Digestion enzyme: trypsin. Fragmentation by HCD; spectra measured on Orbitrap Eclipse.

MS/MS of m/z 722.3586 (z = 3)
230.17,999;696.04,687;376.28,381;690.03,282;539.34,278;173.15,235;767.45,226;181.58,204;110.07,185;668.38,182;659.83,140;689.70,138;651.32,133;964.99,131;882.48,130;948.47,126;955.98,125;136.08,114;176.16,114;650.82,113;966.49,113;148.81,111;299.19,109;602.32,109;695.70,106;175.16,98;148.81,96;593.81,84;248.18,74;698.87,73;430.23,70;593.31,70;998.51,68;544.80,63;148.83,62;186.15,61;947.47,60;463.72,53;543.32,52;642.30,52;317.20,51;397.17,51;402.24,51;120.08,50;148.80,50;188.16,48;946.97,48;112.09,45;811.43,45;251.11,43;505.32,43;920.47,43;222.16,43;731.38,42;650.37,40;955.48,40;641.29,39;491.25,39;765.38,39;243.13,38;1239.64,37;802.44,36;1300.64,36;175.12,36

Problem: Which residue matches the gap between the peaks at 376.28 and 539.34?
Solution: A residue mass of 163.06, that of tyrosine (Y), matches the observed gap of 163.06.

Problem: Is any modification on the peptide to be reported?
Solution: Yes. Modification(s): a TMT 6/10/11-plex tag on the N-terminus, phosphorylation on S1 and a TMT 6/10/11-plex tag on K13.

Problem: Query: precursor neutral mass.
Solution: 2164.054 Da; that is (m/z − 1.00728) times 3.

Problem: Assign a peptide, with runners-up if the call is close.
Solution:
1. (+229.16)-S(+79.97)MIERIEDDVEYK(+229.16) (prob. 0.99)

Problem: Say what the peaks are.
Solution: y1 +K(+229.16) (376.28), y2 +Y (539.34), y3 +E (668.38), y4 +V (767.45), y5 +D (882.48), y8 +IED (1239.64), b1 +(+229.16)-S(+79.97) (397.17), b3 +MI (641.29), b5^2 +ER (463.72), b8^2 +IED (642.30), y3-18 (650.37), b2-98 (430.23), b3-98 (543.32), b8-98^2 (593.31), b9-98 (1300.64), b9-98^2 (650.82), p-98^3 (689.70), imm R-17 (112.09), imm Y (136.08), cleaved tag (230.17), b8-98^2 isotope (593.81), b9-98^2 isotope (651.32), p-98^3 isotope (690.03)

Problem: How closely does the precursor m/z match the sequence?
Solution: Computed m/z 722.3582, giving +0.5 ppm error.

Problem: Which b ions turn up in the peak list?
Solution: b1, b3, b5 and b8.

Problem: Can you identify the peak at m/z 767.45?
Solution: The signal at m/z 767.45 is annotated y4: the last 4 residues (VEYK), charge 1+.